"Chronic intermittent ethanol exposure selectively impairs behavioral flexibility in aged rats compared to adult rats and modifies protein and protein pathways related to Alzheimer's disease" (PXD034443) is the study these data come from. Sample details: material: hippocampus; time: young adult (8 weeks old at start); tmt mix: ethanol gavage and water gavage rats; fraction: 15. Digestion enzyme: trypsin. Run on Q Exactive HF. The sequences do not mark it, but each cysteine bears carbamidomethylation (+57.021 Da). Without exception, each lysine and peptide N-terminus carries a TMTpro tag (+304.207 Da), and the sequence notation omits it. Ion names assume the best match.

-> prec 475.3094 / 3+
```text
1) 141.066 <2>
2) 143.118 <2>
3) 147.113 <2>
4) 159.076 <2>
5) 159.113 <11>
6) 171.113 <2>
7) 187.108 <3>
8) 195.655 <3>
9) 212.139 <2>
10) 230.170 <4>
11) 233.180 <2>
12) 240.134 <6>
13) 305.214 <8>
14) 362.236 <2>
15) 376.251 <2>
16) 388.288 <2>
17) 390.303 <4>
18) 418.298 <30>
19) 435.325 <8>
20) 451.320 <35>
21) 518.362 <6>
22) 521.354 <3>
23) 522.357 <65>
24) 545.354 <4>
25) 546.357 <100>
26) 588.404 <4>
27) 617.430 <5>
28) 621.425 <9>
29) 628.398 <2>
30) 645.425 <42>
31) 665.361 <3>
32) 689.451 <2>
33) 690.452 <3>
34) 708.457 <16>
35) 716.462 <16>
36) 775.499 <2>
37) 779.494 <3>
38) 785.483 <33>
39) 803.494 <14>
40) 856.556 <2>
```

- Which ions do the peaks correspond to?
  * 451.320 = y1 +K
* 522.357 = y2 +A
* 621.425 = y3 +V
* 708.457 = y4 +S
* 779.494 = y5 +A
* 418.298 = b1 +L
* 546.357 = b2 +Q
* 645.425 = b3 +V
* 716.462 = b4 +A
* 803.494 = b5 +S
* 690.452 = y4-H2O
* 628.398 = b3-NH3
* 785.483 = b5-H2O
* 390.303 = a1
* 518.362 = a2
* 617.430 = a3
* 775.499 = a5
* 141.066 = internal AS-H2O
* 143.118 = internal VA-CO
* 159.076 = internal AS
* 159.113 = internal SV-CO
* 171.113 = internal VA
* 187.108 = internal SV
* 305.214 = whole tag

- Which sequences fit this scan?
  * LQVASVAK | 0.99

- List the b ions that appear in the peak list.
  b1, b2, b3, b4 and b5.

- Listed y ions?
  y1, y2, y3, y4 and y5.

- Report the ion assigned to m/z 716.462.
  m/z 716.462, ion b4, the first 4 residues (LQVA), charge 1+.

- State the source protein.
  Opposite strand transcription unit to Stag3 (Castor2, A6J0K8), residues 10 to 17.